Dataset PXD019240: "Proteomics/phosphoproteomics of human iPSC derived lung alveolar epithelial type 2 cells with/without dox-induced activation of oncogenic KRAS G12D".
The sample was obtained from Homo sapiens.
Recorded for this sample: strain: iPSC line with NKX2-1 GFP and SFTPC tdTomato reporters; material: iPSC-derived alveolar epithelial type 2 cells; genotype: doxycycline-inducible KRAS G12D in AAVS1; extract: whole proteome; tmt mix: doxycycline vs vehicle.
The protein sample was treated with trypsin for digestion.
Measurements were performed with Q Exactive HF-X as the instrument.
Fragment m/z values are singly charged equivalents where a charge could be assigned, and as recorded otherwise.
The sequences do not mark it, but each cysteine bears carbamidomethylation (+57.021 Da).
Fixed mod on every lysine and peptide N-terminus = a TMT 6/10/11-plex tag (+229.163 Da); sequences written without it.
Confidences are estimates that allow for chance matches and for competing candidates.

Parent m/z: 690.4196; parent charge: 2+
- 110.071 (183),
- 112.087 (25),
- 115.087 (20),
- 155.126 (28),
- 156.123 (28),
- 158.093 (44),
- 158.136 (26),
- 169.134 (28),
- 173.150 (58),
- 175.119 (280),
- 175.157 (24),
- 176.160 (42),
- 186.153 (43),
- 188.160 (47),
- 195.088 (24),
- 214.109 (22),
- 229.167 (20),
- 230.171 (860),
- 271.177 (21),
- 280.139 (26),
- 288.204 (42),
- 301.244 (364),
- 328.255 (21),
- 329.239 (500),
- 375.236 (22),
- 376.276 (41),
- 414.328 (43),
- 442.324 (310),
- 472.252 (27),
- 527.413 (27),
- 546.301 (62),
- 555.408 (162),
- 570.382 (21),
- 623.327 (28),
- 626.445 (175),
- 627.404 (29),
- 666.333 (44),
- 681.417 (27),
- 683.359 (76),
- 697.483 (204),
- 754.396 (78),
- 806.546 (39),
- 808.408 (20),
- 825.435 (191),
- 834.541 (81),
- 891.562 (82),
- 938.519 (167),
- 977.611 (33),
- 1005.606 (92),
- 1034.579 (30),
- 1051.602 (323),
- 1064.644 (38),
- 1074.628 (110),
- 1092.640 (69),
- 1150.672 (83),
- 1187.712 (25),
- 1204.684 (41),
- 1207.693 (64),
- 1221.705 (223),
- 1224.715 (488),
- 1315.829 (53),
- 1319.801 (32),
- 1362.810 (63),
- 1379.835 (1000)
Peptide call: VLIAAHGNSLR
Chance of being right: 99%
PTMs: only the fixed ones
Calculated monoisotopic mass: 1378.8248 Da
Precursor error: -0.1 ppm
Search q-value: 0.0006
Residues whose order the peaks leave open: none
Fragment assignments: {"precursor": 1379.835, "tag ion": 230.171, "b1": 329.239, "a1": 301.244, "y10": 1051.602, "b2": 442.324, "y1": 175.119, "b5": 697.483, "y8": 825.435, "immonium H": 110.071, "b4": 626.445, "y9": 938.519, "b3": 555.408, "b9-H2O": 1074.628, "b8": 1005.606, "b7": 891.562, "b6": 834.541, "y7": 754.396, "y6": 683.359, "b9": 1092.640, "y5": 546.301, "y1-NH3": 158.093, "y6-NH3": 666.333, "a2": 414.328, "y2": 288.204, "a6": 806.546, "a9": 1064.644, "a8": 977.611, "y10-NH3": 1034.579, "a3": 527.413, "y4-NH3": 472.252, "precursor-H2O++": 681.417, "int. AAH": 280.139, "immonium R-NH3": 112.087, "b10-H2O": 1187.712, "int. HG": 195.088, "y3": 375.236, "y2-NH3": 271.177, "y8-NH3": 808.408}